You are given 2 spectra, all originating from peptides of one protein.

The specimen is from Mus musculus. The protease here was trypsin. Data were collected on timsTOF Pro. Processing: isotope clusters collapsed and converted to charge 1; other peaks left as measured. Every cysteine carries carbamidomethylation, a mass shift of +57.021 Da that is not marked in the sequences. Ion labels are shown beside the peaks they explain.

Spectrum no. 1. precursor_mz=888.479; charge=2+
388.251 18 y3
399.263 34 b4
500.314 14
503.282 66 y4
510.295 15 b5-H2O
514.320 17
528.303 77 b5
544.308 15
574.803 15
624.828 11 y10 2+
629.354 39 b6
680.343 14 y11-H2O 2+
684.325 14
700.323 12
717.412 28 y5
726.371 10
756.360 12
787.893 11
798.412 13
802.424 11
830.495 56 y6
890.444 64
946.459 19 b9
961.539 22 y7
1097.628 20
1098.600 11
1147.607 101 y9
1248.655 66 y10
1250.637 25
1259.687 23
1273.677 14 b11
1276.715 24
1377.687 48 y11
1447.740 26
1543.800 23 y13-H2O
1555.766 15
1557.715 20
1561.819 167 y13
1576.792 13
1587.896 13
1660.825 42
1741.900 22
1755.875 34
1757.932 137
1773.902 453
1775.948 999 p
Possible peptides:
#1 TILAETEGMLK(+86.04)DLQK 0.90

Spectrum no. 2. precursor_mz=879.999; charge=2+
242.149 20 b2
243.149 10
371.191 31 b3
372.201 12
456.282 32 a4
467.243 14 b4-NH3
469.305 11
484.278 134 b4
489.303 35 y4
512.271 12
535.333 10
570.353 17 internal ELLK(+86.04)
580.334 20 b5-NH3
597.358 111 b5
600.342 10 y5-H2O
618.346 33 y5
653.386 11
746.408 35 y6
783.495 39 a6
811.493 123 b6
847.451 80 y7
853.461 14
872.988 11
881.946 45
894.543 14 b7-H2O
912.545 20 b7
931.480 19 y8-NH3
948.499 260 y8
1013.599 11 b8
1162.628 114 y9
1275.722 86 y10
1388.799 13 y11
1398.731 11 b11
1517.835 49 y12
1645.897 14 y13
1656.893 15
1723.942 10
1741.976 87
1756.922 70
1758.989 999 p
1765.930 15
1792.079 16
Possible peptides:
#1 LQELLK(+86.04)TTQEQLTK 0.90

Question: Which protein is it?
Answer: Ribosome-binding protein 1 (Rrbp1, Q99PL5).